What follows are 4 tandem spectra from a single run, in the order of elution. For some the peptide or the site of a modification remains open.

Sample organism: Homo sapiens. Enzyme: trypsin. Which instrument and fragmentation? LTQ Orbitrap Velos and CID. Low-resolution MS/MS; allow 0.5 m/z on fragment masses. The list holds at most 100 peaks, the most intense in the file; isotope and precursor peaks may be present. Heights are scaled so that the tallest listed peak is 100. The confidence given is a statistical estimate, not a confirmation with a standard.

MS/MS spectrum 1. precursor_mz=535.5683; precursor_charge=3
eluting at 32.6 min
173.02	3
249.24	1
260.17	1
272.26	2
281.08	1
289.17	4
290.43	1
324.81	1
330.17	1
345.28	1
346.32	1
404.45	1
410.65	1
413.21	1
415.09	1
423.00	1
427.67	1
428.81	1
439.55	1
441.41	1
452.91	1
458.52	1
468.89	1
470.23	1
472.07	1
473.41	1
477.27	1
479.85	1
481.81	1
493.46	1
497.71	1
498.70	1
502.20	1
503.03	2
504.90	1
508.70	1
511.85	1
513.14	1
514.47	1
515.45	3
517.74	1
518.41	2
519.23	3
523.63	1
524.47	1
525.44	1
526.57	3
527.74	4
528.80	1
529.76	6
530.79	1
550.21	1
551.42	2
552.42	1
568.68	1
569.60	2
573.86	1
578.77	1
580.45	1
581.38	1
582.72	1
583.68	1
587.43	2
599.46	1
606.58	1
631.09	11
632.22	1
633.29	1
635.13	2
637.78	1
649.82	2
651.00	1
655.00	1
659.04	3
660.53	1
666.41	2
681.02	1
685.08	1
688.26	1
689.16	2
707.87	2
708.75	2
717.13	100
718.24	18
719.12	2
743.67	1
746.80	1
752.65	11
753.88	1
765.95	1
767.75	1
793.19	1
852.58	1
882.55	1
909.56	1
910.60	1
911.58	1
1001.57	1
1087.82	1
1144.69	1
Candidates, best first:
1) LYLELTC[+45.9877]GDQVC[+45.9877]R | highly likely
From protein: Retinol-binding protein 2 (RBP2, P50120)
Peak labels: 527.74 is b9(2+), 529.76 is precursor-H2O(3+), 551.42 is y4, 552.42 is y4 13C

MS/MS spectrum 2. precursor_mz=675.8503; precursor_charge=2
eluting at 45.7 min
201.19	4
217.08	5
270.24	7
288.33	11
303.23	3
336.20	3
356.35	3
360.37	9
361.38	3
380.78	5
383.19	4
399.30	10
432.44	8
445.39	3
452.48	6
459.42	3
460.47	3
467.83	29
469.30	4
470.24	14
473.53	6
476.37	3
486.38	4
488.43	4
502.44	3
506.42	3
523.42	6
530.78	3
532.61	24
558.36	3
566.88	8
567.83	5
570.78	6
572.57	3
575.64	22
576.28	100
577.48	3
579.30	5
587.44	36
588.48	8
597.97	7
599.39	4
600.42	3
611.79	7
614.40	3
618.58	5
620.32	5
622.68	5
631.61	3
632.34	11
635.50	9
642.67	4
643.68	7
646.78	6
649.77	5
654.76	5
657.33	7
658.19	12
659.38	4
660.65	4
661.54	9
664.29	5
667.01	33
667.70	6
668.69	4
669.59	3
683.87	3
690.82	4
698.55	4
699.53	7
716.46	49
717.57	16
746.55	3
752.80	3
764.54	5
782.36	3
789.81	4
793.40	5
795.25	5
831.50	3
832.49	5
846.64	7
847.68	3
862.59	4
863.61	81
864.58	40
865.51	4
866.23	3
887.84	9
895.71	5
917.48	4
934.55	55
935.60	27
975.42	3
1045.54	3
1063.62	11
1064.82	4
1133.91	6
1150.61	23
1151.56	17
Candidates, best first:
1) SLSEAFENLGKR | almost certain
Calculated monoisotopic mass: 1349.6939 Da | Matched intensity: 65% | From protein: Holliday junction recognition protein (HJURP, Q8NCD3)
Peak labels: 201.19 is b2, 270.24 is b3-H2O, 288.33 is b3, 303.23 is y2, 360.37 is y3, 399.30 is b4-H2O, 467.83 is y8(2+), 470.24 is b5-H2O, 473.53 is y4, 488.43 is b5, 532.61 is y9(2+), 576.28 is y10(2+), 587.44 is y5, 588.48 is y5 13C, 632.34 is y11(2+), 635.50 is b6, 667.01 is precursor-H2O(2+), 698.55 is y6-H2O, 716.46 is y6, 717.57 is y6 13C, 764.54 is b7, 863.61 is y7, 864.58 is y7 13C, 934.55 is y8, 935.60 is y8 13C, 1063.62 is y9, 1064.82 is y9 13C, 1150.61 is y10, 1151.56 is y10 13C

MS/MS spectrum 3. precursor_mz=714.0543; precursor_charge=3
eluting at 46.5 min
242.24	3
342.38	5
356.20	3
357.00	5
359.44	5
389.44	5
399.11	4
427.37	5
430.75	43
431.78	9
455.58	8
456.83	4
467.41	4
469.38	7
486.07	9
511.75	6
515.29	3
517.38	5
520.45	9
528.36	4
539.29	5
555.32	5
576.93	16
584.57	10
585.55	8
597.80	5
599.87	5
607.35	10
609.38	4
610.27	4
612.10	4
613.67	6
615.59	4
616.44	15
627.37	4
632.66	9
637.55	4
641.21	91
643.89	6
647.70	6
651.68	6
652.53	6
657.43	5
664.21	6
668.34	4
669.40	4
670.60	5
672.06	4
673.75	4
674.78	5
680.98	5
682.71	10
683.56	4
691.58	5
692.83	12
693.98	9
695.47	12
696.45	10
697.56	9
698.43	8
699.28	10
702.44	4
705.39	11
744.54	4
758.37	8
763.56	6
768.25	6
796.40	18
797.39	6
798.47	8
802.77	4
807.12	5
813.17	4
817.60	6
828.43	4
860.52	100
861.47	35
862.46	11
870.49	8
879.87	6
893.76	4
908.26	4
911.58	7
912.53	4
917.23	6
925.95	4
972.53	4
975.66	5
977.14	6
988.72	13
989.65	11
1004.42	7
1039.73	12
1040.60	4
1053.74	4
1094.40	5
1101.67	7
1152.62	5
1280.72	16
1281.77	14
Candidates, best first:
1) VKQEPTDIQLQPM[Oxidation]VTQLR | almost certain
Calculated monoisotopic mass: 2139.1358 Da | Matched intensity: 45% | From protein: Zinc finger and SCAN domain-containing protein 31 (ZSCAN31, Q96LW9)
Peak labels: 356.20 is b3, 430.75 is y7(2+), 517.38 is y4, 520.45 is b9(2+), 576.93 is b10(2+), 616.44 is y5, 641.21 is b11(2+), 672.06 is y11(2+), 798.47 is b7, 860.52 is y7, 861.47 is y7 13C, 911.58 is b8, 912.53 is b8 13C, 988.72 is y8, 1039.73 is b9, 1040.60 is b9 13C, 1101.67 is y9, 1152.62 is b10, 1280.72 is b11, 1281.77 is b11 13C

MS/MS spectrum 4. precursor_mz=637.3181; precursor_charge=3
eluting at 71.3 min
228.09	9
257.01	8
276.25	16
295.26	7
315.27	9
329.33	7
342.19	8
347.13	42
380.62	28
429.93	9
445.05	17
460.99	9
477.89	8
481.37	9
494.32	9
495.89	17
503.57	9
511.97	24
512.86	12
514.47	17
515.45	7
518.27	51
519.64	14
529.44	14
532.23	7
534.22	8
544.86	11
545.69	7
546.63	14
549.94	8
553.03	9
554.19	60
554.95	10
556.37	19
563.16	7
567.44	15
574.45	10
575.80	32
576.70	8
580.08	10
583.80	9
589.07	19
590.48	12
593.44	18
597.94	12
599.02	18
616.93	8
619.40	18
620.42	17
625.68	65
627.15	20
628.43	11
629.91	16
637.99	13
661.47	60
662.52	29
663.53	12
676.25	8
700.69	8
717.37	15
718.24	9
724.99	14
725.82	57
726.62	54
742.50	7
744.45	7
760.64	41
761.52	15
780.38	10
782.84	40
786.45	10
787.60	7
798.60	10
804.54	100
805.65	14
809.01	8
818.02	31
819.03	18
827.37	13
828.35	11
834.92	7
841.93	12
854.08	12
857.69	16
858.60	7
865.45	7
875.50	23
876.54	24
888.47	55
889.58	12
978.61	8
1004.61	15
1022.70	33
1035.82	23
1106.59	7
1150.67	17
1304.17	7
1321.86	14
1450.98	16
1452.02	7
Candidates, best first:
1) TMVEKSSIDENSISLEK | about even
Peak labels: 460.99 is b4, 574.45 is y10(2+), 589.07 is b5 or y5, 661.47 is y12(2+) or b12(2+), 676.25 is y6 or b6, 725.82 is y13(2+), 818.02 is b15(2+)